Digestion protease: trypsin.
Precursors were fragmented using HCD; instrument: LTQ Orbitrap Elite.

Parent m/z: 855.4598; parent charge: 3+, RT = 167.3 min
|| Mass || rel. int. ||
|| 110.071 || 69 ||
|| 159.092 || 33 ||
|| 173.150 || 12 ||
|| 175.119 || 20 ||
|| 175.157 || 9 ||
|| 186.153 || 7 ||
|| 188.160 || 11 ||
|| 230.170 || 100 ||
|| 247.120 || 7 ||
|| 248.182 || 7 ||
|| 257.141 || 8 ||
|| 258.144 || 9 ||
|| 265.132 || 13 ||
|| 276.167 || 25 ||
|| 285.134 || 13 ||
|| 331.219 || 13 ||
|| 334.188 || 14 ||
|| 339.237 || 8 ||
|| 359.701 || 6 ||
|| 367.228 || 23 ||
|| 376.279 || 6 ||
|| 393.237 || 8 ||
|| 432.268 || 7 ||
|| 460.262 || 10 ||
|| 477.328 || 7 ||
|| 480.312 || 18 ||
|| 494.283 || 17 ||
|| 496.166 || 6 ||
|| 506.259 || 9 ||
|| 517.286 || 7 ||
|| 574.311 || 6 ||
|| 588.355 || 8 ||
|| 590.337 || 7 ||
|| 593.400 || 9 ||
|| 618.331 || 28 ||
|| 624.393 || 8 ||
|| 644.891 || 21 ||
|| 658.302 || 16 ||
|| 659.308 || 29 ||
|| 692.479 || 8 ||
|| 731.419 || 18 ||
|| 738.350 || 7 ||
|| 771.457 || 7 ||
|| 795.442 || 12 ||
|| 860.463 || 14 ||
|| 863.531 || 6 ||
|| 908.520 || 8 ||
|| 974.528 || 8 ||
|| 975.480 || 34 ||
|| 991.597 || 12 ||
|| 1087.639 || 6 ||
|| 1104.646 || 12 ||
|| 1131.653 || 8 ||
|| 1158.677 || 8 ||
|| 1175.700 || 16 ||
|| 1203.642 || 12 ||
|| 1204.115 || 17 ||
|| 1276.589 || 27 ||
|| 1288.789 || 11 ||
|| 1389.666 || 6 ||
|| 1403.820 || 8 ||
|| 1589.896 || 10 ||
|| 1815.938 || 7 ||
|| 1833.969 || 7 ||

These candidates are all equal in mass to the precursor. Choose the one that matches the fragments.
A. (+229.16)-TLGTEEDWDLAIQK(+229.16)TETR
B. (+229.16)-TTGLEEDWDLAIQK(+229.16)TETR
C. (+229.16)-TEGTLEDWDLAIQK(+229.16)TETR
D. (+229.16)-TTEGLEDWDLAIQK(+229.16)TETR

(+229.16)-TEGTLEDWDLAIQK(+229.16)TETR, candidate C. Matched b and y ions stand at 20 for A, 20 for B, 23 for C and 21 for D.

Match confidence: 0.99
Fragment matches:
- imm W, 159.092
- y1, 175.119
- whole tag, 230.170
- y2, 276.167
- b1, 331.219
- y5++, 432.268
- b2, 460.262
- y4, 506.259
- b3, 517.286
- y8++, 588.355
- a4, 590.337
- b4, 618.331
- y9++, 644.891
- b5, 731.419
- y11++, 795.442
- b6, 860.463
- y5, 863.531
- y6-NH3, 974.528
- b7, 975.480
- y7-NH3, 1087.639
- y7, 1104.646
- y8-NH3, 1158.677
- y8, 1175.700
- b9, 1276.589
- y9, 1288.789
- b10, 1389.666
- y10, 1403.820
- y11, 1589.896
- y13-H2O, 1815.938
- y13, 1833.969